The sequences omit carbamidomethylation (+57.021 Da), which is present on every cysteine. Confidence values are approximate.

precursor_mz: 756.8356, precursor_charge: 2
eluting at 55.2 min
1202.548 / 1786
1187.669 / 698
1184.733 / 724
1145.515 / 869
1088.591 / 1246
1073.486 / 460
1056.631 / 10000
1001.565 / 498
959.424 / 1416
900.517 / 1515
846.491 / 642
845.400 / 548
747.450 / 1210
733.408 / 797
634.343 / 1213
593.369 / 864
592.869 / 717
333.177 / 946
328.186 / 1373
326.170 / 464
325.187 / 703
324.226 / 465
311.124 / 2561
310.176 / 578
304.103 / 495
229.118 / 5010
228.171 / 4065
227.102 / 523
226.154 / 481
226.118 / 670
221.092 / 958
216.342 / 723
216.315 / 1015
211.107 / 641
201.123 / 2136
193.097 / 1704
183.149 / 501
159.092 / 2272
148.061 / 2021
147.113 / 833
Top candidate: KPFEEDVNWGYE
Estimated probability: 0.80
Competing matches: anything else (0.20)
Precursor neutral mass: 1511.657 Da
Peak identities: 148.061 = y1, 159.092 = Imm-W, 226.154 = b2, 311.124 = y2, 845.400 = b7, 1145.515 = b9, 1202.548 = b10

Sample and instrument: Sample from Bos taurus. Sample details: material: anterior pituitary; time: 21 weeks of age. Protease: trypsin. Fragmentation by HCD; spectra measured on Q Exactive HF.